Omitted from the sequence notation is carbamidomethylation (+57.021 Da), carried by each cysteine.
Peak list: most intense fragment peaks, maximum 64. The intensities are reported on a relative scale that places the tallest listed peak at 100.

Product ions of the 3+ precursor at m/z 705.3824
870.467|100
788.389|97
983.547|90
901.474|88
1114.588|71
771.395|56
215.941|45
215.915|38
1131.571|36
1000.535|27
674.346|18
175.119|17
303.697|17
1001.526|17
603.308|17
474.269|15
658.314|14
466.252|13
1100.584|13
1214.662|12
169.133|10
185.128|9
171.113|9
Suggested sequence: AIDRSDIVLMVLNAEEGIR
Confidence: very high
Mods: none
Calculated mass: 2113.1201 Da
Matched intensity: 80%
Bonds covered: 12 of 18
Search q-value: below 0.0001
Assigned peaks:
m/z 171.11: internal GI
m/z 175.12: y1
m/z 185.13: b2
m/z 474.27: y4
m/z 603.31: y5
m/z 658.31: b6
m/z 674.35: y6
m/z 771.40: b7
m/z 788.39: y7
m/z 870.47: b8
m/z 901.47: y8
m/z 983.55: b9
m/z 1000.54: y9
m/z 1114.59: b10
m/z 1131.57: y10

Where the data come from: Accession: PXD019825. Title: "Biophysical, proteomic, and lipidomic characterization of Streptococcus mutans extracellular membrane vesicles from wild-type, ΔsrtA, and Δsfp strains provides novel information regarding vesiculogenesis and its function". Source species: Streptococcus mutans serotype C. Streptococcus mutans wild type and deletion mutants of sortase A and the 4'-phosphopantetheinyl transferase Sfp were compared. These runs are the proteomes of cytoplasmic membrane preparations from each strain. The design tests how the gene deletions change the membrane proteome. The sample: material: cytoplasmic membrane; medium: Terleckyj defined medium; genotype: sfp deletion. Protein digestion was performed with trypsin. MS/MS acquired on Q Exactive HF.